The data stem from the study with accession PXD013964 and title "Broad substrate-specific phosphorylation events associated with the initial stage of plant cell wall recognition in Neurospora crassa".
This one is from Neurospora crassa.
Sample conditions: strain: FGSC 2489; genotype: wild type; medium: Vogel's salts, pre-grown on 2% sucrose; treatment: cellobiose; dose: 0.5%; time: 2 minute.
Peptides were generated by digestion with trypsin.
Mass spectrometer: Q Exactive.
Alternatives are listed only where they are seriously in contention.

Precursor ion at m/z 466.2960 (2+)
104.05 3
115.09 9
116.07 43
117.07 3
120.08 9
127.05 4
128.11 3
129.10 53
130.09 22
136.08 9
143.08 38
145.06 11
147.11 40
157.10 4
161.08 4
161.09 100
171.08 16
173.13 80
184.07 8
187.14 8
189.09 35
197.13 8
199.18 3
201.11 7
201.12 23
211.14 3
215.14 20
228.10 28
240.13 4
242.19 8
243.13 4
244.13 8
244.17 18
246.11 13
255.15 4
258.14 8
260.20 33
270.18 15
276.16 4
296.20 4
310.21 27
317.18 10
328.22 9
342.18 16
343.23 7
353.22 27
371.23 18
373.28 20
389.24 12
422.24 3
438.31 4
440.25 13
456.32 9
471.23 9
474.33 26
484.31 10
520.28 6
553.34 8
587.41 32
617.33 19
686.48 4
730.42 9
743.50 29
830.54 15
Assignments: 147.11: y1; 260.20: y2; 373.28: y3; 474.33: y4; 587.41: y5; 686.48: y6; 743.50: y7; 830.54: y8; 189.09: b2; 246.11: b3; 129.10: y1-H2O; 130.09: y1-NH3; 242.19: y2-H2O; 456.32: y4-H2O; 171.08: b2-H2O; 228.10: b3-H2O; 440.25: b5-H2O; 161.09: a2; 117.07: int(SG-CO); 127.05: int(SG-H2O); 145.06: int(SG); 157.10: int(GV); 187.14: int(LT-CO); 197.13: int(LT-H2O); 215.14: int(LT); 244.13: int(SGV); 270.18: int(GVL); 310.21: int(LTL-H2O); 328.22: int(LTL); 371.23: int(GVLT)
Rank 1: TSGVLTLLK
Certainty: 0.99
Modifications: none | Theoretical neutral mass: 930.5750 Da | Share of listed intensity explained: 60% | Cleavages seen: 8 of 8 | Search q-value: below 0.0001 | Protein: Aminopeptidase (NCU09228, Q7S394) | Residues: 685-693 | Measured neutral mass: 930.577 Da | Residues whose order the peaks leave open: none